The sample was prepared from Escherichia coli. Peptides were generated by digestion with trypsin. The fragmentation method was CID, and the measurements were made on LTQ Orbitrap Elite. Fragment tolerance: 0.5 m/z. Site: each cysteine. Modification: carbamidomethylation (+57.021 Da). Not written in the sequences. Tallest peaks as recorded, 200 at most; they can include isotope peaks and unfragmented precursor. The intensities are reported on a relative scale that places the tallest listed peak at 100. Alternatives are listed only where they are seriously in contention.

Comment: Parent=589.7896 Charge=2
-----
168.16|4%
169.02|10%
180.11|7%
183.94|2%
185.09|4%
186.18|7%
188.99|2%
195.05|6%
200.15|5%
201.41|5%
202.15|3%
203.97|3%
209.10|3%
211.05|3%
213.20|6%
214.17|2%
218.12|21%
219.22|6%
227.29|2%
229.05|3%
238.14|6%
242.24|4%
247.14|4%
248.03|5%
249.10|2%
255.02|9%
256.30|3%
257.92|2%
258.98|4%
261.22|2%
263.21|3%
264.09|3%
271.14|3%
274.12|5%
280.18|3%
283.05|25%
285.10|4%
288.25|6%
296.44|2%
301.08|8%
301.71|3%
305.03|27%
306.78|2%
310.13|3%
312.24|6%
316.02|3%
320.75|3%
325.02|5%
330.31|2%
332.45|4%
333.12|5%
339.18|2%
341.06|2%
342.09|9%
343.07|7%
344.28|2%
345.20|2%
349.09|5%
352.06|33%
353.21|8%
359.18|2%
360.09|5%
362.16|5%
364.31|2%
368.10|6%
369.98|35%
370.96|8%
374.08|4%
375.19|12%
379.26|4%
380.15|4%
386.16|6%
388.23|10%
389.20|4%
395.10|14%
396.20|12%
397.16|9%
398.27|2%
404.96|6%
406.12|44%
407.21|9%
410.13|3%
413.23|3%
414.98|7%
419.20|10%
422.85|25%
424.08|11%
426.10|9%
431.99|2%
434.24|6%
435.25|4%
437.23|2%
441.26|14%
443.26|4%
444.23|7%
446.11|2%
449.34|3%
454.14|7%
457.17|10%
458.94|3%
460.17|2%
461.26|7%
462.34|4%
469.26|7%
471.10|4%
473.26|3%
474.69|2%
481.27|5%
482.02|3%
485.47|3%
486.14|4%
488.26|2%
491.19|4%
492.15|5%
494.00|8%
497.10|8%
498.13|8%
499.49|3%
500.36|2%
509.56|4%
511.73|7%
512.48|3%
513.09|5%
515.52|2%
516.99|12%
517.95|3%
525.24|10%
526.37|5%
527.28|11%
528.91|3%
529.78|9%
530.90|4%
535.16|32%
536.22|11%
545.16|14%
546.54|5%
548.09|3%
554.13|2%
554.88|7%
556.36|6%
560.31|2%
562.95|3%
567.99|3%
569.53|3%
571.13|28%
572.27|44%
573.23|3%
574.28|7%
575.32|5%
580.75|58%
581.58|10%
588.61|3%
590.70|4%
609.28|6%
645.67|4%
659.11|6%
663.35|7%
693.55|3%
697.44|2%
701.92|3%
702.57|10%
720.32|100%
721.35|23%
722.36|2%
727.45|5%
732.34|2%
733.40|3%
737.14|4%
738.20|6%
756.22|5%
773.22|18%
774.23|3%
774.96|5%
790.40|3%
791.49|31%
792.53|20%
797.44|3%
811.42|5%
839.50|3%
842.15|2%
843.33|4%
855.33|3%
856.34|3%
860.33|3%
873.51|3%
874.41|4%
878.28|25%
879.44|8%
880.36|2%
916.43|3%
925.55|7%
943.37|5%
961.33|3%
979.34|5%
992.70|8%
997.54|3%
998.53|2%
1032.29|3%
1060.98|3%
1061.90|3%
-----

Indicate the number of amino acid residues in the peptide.
It has 12 residues.

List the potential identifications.
1. EGNSAGKETSAK - 0.99

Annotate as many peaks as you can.
* 169.02 = b2-H2O
* 218.12 = y2
* 283.05 = b3-H2O
* 301.08 = b3
* 305.03 = y3
* 360.09 = a4
* 369.98 = b4-H2O
* 406.12 = y4
* 407.21 = y4 isotope
* 498.13 = b6-H2O
* 525.24 = y11²⁺
* 535.16 = y5
* 536.22 = y5 isotope
* 580.75 = p-H2O²⁺
* 720.32 = y7
* 721.35 = y7 isotope
* 756.22 = b8-NH3
* 773.22 = b8
* 791.49 = y8
* 792.53 = y8 isotope
* 860.33 = y9-H2O
* 878.28 = y9
* 879.44 = y9 isotope
* 961.33 = b10

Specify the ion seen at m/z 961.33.
That's b10 at m/z 961.33, in other words the first 10 residues (EGNSAGKETS), charge 1+.